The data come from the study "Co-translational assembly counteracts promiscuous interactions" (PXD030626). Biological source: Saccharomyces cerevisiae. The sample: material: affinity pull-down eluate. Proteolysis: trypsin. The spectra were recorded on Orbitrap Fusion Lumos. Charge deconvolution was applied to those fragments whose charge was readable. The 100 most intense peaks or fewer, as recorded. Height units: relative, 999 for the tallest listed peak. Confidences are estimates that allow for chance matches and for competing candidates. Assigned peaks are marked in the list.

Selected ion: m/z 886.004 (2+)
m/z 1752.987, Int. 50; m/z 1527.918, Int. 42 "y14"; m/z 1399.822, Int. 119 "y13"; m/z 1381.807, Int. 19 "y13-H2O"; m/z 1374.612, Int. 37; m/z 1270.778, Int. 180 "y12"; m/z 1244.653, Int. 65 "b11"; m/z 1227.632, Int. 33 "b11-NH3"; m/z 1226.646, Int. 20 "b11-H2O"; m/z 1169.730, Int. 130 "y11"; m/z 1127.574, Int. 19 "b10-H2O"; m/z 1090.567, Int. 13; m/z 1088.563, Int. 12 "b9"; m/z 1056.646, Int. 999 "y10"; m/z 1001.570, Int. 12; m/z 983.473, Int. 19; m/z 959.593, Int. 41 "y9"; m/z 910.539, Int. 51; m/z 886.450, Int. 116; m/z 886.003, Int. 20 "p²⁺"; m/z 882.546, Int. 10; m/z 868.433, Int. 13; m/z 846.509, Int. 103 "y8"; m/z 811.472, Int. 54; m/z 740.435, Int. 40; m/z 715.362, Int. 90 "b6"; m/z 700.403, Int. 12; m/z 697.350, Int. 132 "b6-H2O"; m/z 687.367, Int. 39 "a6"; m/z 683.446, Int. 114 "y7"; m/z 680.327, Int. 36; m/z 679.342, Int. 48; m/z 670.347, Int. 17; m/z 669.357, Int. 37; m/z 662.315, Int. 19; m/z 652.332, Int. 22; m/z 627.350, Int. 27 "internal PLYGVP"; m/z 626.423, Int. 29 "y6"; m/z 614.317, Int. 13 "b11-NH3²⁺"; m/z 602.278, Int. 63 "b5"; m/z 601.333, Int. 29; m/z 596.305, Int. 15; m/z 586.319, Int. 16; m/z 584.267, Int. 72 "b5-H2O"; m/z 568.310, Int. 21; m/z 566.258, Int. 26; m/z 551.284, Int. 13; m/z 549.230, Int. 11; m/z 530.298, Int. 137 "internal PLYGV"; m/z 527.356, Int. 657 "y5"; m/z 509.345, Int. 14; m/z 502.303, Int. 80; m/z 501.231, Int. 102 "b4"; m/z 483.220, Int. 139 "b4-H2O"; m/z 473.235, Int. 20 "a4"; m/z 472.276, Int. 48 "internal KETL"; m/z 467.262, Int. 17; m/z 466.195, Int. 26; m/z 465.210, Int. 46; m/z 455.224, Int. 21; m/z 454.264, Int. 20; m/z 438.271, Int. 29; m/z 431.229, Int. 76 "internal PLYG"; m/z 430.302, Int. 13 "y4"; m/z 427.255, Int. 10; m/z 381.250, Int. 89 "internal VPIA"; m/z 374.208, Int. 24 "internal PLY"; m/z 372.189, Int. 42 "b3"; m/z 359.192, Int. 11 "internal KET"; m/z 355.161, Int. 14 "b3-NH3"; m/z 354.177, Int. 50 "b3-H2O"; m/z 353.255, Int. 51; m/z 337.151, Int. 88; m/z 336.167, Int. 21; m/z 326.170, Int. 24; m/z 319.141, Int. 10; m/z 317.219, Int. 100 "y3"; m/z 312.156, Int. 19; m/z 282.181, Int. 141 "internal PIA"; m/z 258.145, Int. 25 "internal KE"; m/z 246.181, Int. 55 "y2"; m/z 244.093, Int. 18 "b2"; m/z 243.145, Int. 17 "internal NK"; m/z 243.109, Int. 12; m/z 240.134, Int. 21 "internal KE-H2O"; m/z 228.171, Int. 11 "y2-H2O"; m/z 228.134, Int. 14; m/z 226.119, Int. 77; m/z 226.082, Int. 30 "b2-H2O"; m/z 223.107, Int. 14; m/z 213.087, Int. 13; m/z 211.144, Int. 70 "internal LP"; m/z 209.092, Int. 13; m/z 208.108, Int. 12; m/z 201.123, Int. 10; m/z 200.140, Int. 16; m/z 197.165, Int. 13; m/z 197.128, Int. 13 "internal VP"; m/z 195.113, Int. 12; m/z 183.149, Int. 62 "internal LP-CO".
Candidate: ENKETLPLYGVPIAVK (very strong)
PTMs: none | Intensity explained: 75% | Backbone bonds with an ion: 13 of 15 | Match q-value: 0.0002 | Species: Saccharomyces cerevisiae | Measured neutral mass: 1769.993 Da